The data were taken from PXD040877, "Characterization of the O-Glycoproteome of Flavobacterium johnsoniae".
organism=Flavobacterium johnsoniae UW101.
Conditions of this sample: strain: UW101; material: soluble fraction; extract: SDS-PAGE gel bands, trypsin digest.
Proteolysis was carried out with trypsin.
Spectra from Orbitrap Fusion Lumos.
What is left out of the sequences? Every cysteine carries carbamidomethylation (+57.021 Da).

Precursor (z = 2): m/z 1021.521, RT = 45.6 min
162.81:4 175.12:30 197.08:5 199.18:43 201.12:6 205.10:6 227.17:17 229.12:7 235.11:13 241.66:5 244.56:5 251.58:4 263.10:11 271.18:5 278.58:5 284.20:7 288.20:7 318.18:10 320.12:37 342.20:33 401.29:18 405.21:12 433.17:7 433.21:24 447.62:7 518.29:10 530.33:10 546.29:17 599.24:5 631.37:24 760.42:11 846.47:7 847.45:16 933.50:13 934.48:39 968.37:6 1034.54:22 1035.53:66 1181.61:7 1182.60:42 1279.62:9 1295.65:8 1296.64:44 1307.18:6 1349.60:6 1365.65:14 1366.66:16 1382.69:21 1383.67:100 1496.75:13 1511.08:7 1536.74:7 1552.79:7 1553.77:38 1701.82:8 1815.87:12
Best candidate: ILDFGLSNFTSSQ[Deamidated]TELIR (confident, 98%)
Monoisotopic mass: 2041.0368 Da
Bond coverage: 16 of 17
Protein: Aldo/keto reductase (Fjoh_0714, A5FM22)
Measured neutral mass: 2041.027 Da
Order not shown by the fragments: none
Fragment assignments:
175.12: y1
288.20: y2
401.29: y3
530.33: y4
631.37: y5
760.42: y6
847.45: y7
934.48: y8
1035.53: y9
1182.60: y10
1296.64: y11
1383.67: y12
1496.75: y13
1553.77: y14
1815.87: y16
227.17: b2
342.20: b3
546.29: b5
271.18: y2-NH3
1279.62: y11-NH3
1365.65: y12-H2O
1536.74: y14-NH3
199.18: a2
518.29: a5
201.12: LS internal
205.10: FG internal
229.12: LD internal
235.11: DF-CO internal
263.10: DF internal
318.18: FGL internal
320.12: DFG internal
405.21: FGLS internal
433.21: LDFG internal
1366.66: y12-H2O iso1